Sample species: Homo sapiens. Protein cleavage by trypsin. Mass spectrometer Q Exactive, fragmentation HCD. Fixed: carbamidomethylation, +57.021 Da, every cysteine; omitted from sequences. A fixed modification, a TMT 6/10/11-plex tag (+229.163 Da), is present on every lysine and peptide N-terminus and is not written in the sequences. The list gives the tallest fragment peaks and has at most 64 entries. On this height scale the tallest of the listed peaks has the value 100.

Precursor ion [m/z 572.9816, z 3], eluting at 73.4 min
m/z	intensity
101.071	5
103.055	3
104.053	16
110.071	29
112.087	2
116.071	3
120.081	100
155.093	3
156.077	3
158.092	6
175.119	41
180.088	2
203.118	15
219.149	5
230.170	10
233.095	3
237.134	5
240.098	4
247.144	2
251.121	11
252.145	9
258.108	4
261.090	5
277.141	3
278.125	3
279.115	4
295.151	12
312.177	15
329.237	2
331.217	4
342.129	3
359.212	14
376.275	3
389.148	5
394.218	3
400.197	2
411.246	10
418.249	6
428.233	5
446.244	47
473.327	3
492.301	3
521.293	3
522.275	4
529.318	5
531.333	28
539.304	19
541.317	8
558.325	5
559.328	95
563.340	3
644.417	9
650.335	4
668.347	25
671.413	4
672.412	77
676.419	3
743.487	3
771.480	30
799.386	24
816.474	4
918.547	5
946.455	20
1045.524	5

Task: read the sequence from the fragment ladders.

The precursor's neutral mass is 1715.923 Da, given m/z 572.9816 and charge 3+.

y fragments, read from the C-terminus, starting with one water and one proton (19.018):
y1 175.119: +156.101 = R
y2 312.177: +137.058 = H
y3 411.246: +99.069 = V
y4 539.304: +128.058 = Q
y5 668.347: +129.043 = E
y6 799.386: +131.039 = M
y7 946.455: +147.069 = F
y8 1045.524: +99.069 = V
Subtract the last y ion from the whole peptide (MH+): 671.41 = a stretch that the mass alone does not identify

Stepping through the b ions from the N-terminus, beginning from a proton (1.007):
b1 359.212: +358.205 = E with the terminal +229.16
b2 446.244: +87.032 = S
b3 559.328: +113.084 = L/I
b4 672.412: +113.084 = L/I
b5 771.480: +99.068 = V
b6 918.547: +147.067 = F

Result: ESLIVFMEQVHR, 1715.923 Da (calculated). The mass differences alone cannot distinguish L from I.

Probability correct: 0.99
Peak labels: Imm-Q (101.07); Imm-M (104.05); Imm-H (110.07); Imm-R-NH3 (112.09); Imm-F (120.08); y1-NH3+ (158.09); y1+ (175.12); int. VF-CO (219.15); tag ion (230.17); int. ME-CO (233.10); int. VH (237.13); int. EQ-H2O (240.10); int. VF (247.14); int. FM-CO (251.12); int. EQ (258.11); int. ME (261.09); int. FM (279.12); y2-NH3+ (295.15); y2+ (312.18); a1+ (331.22); b1+ (359.21); int. MEQ (389.15); y3-NH3+ (394.22); y6++ (400.20); y3+ (411.25); a2+ (418.25); b2-H2O+ (428.23); b2+ (446.24); y4-H2O+ (521.29); y4-NH3+ (522.28); a3+ (531.33); y4+ (539.30); b3-H2O+ (541.32); b3+ (559.33); a4+ (644.42); y5-H2O+ (650.34); y5+ (668.35); b4+ (672.41); a5+ (743.49); b5+ (771.48); y6+ (799.39); b6+ (918.55); y7+ (946.46); y8+ (1045.52)